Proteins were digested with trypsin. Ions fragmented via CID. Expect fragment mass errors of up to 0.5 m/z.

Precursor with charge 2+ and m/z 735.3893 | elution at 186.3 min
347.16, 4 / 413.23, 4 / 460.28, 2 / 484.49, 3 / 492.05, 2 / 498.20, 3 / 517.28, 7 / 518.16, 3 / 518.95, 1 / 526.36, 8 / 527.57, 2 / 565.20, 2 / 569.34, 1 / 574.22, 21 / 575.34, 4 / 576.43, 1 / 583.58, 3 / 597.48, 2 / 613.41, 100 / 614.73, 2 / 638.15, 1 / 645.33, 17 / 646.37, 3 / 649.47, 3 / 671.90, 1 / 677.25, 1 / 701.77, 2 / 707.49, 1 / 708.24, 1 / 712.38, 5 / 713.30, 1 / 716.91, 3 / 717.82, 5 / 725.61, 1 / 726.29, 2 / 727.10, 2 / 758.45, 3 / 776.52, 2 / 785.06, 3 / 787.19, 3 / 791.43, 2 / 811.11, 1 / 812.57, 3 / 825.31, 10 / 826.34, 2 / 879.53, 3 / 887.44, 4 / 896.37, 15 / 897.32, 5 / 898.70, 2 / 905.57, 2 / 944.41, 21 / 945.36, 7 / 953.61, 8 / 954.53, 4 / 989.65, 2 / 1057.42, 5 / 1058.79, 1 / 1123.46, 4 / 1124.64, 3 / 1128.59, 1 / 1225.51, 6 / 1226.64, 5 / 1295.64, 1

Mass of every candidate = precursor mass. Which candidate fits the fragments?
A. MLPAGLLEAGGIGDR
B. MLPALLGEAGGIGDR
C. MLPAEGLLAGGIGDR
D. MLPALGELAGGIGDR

D
Ion matches (b and y): 18 for A, 18 for B, 18 for C and 22 for D.

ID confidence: high, 99%
Fragment assignments: 613.41 y13²⁺, 574.22 y6, 944.41 y10, 645.33 y7, 896.37 b9, 825.31 b8, 953.61 b10, 526.36 b5, 945.36 y10 13C, 517.28 y5, 1225.51 y13, 1226.64 y13 13C, 1057.42 y11, 712.38 b7, 897.32 b9 13C, 575.34 y6 13C, 954.53 b10 13C, 887.44 y9, 347.16 y3, 1123.46 b12, 413.23 b4, 758.45 y8, 1124.64 b12 13C, 646.37 y7 13C, 518.16 y5 13C, 498.20 a5, 460.28 y4, 826.34 b8 13C, 713.30 b7 13C